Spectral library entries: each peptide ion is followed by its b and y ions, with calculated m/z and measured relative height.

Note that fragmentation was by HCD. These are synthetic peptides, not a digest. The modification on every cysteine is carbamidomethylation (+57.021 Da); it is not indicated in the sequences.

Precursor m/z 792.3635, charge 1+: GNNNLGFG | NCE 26
<peaks>
393.21, 30 y4
400.16, 220 b4
507.26, 90 y5
513.24, 999 b5
570.26, 270 b6
621.30, 80 y6
717.33, 519 b7
</peaks>

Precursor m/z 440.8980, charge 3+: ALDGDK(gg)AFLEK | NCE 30
<peaks>
147.11, 908 y1
185.13, 613 b2
276.16, 681 y2
389.24, 727 y3
425.25, 182 y6++
482.76, 295 y7++
511.27, 227 y8++
536.31, 976 y4
568.78, 522 y9++
607.34, 999 y5
625.32, 114 y10++
849.48, 182 y6
964.51, 159 y7
1021.53, 227 y8
1136.56, 136 y9
</peaks>

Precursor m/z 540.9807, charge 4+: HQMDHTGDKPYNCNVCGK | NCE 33
<peaks>
147.11, 769 y1
204.13, 659 y2
266.12, 400 b2
325.13, 639 b5++
364.16, 999 y3
369.16, 70 y6++
375.65, 350 b6++
461.68, 220 b8++
463.23, 320 y4
512.19, 739 b4
525.72, 190 b9++
550.58, 130 y14+++
556.24, 280 y9++
574.25, 100 b10++
577.28, 440 y5
599.92, 120 b15+++
620.28, 150 y10++
649.25, 220 b5
655.78, 120 b11++
675.29, 200 y17+++
706.31, 490 y12++
712.80, 100 b12++
737.31, 609 y6
756.83, 509 y13++
849.84, 150 b14++
851.35, 430 y7
922.35, 90 b8
1014.41, 80 y8
1111.47, 410 y9
</peaks>

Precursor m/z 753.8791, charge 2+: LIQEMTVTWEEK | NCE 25
<peaks>
147.11, 77 y1
227.18, 507 b2
276.16, 154 y2
355.23, 446 b3
405.20, 184 y3
484.28, 323 b4
512.24, 31 y8++
591.28, 353 y4
615.32, 123 b5
640.79, 661 y10++
692.33, 891 y5
697.34, 108 y11++
716.36, 77 b6
791.39, 461 y6
815.43, 15 b7
892.44, 860 y7
916.48, 15 b8
1023.48, 815 y8
1102.56, 15 b9
1152.52, 999 y9
1280.58, 860 y10
1393.67, 46 y11
</peaks>

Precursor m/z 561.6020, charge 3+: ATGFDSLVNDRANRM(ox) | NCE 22
<peaks>
166.05, 20 y1
173.09, 250 b2
377.18, 30 b4
446.71, 30 y7++
492.21, 20 b5
496.24, 80 y8++
552.78, 60 y9++
596.30, 140 y10++
653.81, 350 y11++
727.35, 120 y12++
755.86, 999 y13++
806.38, 40 y14++
</peaks>

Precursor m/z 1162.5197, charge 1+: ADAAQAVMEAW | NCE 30
<peaks>
187.07, 70 b2
205.10, 90 y1
258.11, 470 b3
276.13, 130 y2
329.15, 500 b4
405.18, 20 y3
457.20, 689 b5
528.24, 999 b6
536.22, 30 y4
627.31, 519 b7
635.29, 10 y5
758.35, 130 b8
887.39, 110 b9
958.43, 30 b10
</peaks>

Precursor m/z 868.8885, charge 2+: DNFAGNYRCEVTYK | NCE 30
<peaks>
147.11, 619 y1
230.08, 904 b2
310.18, 999 y2
377.15, 523 b3
411.22, 761 y3
448.18, 95 b4
510.29, 190 y4
614.25, 95 b10++
645.30, 95 y10++
663.78, 48 b11++
680.82, 190 y11++
714.30, 95 b12++
754.35, 238 y12++
799.37, 48 y6
811.38, 761 y13++
938.41, 95 b8
955.47, 95 y7
1118.53, 95 y8
1227.48, 333 b10
1232.57, 48 y9
1289.59, 285 y10
1326.55, 238 b11
1360.63, 143 y11
1427.60, 143 b12
</peaks>

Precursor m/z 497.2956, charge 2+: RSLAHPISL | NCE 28
<peaks>
219.13, 50 y2
283.16, 190 b5++
283.67, 40 y5++
331.69, 220 b6++
388.23, 689 b7++
428.26, 60 b4
429.27, 310 y4
431.75, 330 b8++
565.32, 999 b5
566.33, 240 y5
775.46, 30 b7
</peaks>

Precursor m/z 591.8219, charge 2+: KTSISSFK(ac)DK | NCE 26
<peaks>
147.11, 140 y1
230.15, 160 b2
262.14, 120 y2
430.27, 120 b4
432.25, 100 y3
517.30, 30 b5
579.31, 80 y4
604.33, 30 b6
666.35, 120 y5
753.38, 430 y6
866.46, 160 y7
921.50, 80 b8
953.49, 789 y8
1036.53, 310 b9
1054.54, 999 y9
</peaks>